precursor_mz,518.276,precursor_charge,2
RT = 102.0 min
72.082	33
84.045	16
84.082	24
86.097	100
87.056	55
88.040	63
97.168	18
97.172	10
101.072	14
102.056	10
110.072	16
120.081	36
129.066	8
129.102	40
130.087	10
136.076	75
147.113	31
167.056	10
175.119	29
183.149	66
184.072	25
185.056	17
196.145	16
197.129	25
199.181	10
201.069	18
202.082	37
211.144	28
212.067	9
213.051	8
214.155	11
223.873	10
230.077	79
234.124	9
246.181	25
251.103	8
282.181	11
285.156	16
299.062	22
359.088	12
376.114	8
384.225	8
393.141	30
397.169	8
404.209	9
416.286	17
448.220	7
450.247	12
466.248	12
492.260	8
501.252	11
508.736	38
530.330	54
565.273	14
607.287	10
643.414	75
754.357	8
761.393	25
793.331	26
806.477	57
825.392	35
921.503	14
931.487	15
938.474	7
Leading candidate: NDYINGIVK, probability 99%
Share of listed intensity explained: 56% | From protein: Probable ubiquitin carboxyl-terminal hydrolase FAF (faf, P55824) | Measured neutral mass: 1034.537 Da | Stretches of unproven order: G6-I7
Marked peaks: 86.097: imm. L/I, 230.077: b2, 643.414: y6, 136.076: imm. Y, 88.040: imm. D, 806.477: y7, 87.056: a1, 530.330: y5, 129.102: y1-H2O, 202.082: a2, 72.082: imm. V, 147.113: y1, 393.141: b3, 246.181: y2, 84.082: imm. K-NH3, 416.286: y4, 285.156: int(ING), 921.503: y8, 130.087: y1-NH3, 212.067: b2-H2O, 213.051: b2-NH3, 384.225: int(NGIV), 376.114: b3-NH3, 448.220: int(YING)

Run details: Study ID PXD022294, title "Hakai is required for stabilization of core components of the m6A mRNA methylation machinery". Species: Drosophila melanogaster. Sample details: strain: S2R+; material: cells; genotype: control knockdown (lacZ dsRNA). The proteins underwent trypsin digestion. Mass spectrometer: Q Exactive Plus. Fragmentation method: HCD.